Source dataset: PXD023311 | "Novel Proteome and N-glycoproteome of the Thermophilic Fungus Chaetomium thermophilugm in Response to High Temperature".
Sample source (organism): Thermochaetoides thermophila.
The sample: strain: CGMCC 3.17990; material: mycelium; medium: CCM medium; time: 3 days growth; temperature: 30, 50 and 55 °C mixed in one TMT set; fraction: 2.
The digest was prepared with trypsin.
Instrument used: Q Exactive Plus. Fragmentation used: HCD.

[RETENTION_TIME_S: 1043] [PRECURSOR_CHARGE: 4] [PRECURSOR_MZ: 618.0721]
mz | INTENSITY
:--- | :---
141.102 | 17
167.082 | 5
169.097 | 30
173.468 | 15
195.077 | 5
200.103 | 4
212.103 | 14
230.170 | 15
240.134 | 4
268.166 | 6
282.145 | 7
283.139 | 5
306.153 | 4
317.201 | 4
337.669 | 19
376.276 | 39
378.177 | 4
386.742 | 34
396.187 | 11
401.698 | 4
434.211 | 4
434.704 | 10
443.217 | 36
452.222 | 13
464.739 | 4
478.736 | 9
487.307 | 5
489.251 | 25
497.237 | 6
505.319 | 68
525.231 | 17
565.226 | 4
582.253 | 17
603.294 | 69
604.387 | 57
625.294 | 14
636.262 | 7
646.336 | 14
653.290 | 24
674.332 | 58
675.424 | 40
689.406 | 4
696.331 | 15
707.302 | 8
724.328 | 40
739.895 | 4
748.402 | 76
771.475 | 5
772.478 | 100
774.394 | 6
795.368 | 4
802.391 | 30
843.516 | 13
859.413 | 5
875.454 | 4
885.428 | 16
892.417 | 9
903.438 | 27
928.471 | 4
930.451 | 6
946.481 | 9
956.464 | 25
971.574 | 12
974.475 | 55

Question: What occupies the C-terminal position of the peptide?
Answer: Lysine (K).

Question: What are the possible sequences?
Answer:
1. (tmt)-SGDNAQTAPPSNEGAAPAVEK(tmt) (0.99)

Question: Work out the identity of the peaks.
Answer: 141.102 -> AP-CO internal; 169.097 -> AP internal; 200.103 -> AQ internal; 230.170 -> tag ion; 240.134 -> AAP internal; 268.166 -> PAV internal; 282.145 -> PPS internal; 317.201 -> b1; 376.276 -> y1; 386.742 -> y5^2; 396.187 -> PPSN internal; 487.307 -> y2-H2O; 489.251 -> b3; 505.319 -> y2; 525.231 -> PPSNE internal; 582.253 -> PPSNEG internal; 603.294 -> b4; 604.387 -> y3; 646.336 -> a5; 674.332 -> b5; 675.424 -> y4; 739.895 -> y13-NH3^2; 748.402 -> y13^2; 772.478 -> y5; 774.394 -> a6; 802.391 -> b6; 843.516 -> y6; 885.428 -> b7-H2O; 903.438 -> b7; 946.481 -> a8; 956.464 -> b8-H2O; 971.574 -> y8; 974.475 -> b8

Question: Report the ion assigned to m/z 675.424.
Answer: Peak m/z 675.424 -> y4: the last 4 residues (AVEK), charge 1+.